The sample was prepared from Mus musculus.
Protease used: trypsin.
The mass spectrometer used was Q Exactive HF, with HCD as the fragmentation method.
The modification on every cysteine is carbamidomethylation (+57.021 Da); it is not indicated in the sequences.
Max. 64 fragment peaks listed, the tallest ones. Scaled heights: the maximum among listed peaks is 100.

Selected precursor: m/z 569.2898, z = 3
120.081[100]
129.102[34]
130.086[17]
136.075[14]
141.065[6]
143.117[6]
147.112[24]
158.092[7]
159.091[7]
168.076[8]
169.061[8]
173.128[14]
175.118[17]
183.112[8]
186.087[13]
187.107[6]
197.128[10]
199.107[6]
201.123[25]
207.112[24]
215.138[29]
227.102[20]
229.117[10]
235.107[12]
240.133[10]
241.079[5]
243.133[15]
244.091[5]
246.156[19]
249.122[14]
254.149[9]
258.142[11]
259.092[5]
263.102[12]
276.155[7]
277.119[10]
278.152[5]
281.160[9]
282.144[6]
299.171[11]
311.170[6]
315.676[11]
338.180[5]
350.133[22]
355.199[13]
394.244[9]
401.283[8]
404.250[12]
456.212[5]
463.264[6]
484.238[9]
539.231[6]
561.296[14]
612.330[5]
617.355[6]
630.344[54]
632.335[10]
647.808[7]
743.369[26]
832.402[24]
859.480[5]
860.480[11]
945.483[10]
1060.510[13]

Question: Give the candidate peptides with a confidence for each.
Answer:
1) QGILSFDLSDPEKEK | 0.99

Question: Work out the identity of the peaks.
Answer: {"imm(F)": 120.081, "y1-H2O": 129.102, "y1-NH3": 130.086, "y1": 147.112, "a2": 158.092, "b2-H2O": 168.076, "b2-NH3": 169.061, "int(LS-CO)": 173.128, "int(LS-H2O)": 183.112, "b2": 186.087, "int(PE-CO)": 199.107, "int(LS)": 201.123, "int(SF-CO)": 207.112, "int(PE)": 227.102, "int(DL)": 229.117, "int(SF)": 235.107, "y2-H2O": 258.142, "int(FD)": 263.102, "y2": 276.155, "b3-H2O": 281.160, "b3-NH3": 282.144, "b3": 299.171, "y5++": 315.676, "int(SFD)": 350.133, "int(PEK)": 355.199, "b4-H2O": 394.244, "y3": 404.250, "int(PEKE)": 484.238, "y5-H2O": 612.330, "y5": 630.344, "y11++": 647.808, "b7-H2O": 743.369, "y7": 832.402, "y8": 945.483, "y9": 1060.510}

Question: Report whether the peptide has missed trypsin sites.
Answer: The peptide has 1, after K13.